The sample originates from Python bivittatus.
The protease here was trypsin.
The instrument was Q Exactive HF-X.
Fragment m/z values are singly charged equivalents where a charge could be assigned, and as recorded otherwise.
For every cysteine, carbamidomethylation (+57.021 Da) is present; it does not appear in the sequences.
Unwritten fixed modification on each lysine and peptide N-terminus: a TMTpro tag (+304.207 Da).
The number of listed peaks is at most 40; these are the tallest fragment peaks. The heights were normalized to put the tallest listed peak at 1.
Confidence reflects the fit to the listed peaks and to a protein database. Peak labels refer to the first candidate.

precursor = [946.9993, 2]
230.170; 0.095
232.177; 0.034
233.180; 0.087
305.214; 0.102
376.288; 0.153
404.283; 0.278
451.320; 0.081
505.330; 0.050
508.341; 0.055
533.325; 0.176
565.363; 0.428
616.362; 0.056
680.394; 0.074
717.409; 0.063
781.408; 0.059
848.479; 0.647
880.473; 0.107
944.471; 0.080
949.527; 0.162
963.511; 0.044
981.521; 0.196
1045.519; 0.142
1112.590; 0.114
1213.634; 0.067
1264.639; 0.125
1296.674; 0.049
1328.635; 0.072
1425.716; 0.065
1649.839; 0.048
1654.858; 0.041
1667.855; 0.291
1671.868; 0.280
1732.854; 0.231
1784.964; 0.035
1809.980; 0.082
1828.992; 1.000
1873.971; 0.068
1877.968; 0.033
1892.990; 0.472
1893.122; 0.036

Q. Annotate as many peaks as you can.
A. y1 (451.320), y2 (508.341), y3 (565.363), y4 (680.394), y6 (848.479), y7 (949.527), y8 (1112.590), y9 (1213.634), b1 (404.283), b2 (533.325), b4 (781.408), b5 (944.471), b6 (1045.519), b9 (1328.635), y10-CH4SO (1296.674), y11-CH4SO (1425.716), b3-CH4SO (616.362), b4-CH4SO (717.409), b5-CH4SO (880.473), b6-CH4SO (981.521), b9-CH4SO (1264.639), a1 (376.288), a2 (505.330), prec (1892.990), whole tag (305.214)

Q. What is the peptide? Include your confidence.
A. VEM[+15.9949]TYTPADGGK
P(correct): 99%
Also possible: none in contention

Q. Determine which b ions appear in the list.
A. b1, b2, b4, b5, b6 and b9.

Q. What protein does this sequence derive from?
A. Isocitrate dehydrogenase [NADP] (IDH1, A0A9F2QTM8), residues 152 to 163.

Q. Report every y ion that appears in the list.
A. y1, y2, y3, y4, y6, y7, y8 and y9.

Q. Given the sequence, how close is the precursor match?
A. Computed m/z 946.9996, giving -0.3 ppm error.